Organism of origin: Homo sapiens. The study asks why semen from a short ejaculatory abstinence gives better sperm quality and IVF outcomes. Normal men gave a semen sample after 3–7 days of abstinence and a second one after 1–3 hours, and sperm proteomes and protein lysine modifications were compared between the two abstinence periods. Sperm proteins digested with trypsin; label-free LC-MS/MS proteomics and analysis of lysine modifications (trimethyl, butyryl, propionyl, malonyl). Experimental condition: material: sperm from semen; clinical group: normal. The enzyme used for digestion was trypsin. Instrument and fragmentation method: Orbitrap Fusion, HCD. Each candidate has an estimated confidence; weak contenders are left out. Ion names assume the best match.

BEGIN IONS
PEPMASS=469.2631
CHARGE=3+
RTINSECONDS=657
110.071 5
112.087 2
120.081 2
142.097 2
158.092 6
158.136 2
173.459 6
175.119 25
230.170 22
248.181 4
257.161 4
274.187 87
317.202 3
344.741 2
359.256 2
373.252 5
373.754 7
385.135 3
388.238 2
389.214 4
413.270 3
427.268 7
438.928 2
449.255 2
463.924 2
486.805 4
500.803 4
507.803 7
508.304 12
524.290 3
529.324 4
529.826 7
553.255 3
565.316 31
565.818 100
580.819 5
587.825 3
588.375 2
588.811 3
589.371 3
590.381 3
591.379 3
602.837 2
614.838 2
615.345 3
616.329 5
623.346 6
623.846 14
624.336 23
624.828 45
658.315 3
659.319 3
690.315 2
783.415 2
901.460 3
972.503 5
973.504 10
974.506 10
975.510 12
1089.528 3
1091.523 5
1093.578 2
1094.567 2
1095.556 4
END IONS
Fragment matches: y1 +R at 175.119 | y4 +FC[Carbamidomethyl]A at 553.255 | y5 +H at 690.315 | y6 2+ +K[TMT6plex] at 524.290 | b3 2+ +[TMT6plex]-EK[TMT6plex]H at 427.268 | b4 2+ +F at 500.803 | b5 2+ +C[Carbamidomethyl] at 580.819 | y1-NH3 at 158.092 | immonium H at 110.071 | immonium R-NH3 at 112.087 | immonium F at 120.081 | tag ion at 230.170
Candidate sequences: {"[TMT6plex]-EK[TMT6plex]HFC[Carbamidomethyl]AR": 0.90}
Formula: C56[13C]8H102N16[15N]2O15S
Theoretical neutral mass: 1404.7702 Da
Matched intensity: 15%
Source protein: Galactose mutarotase (GALM, Q96C23)
Protein's organism: Homo sapiens
Measured neutral mass: 1404.767 Da
Order taken from the database: none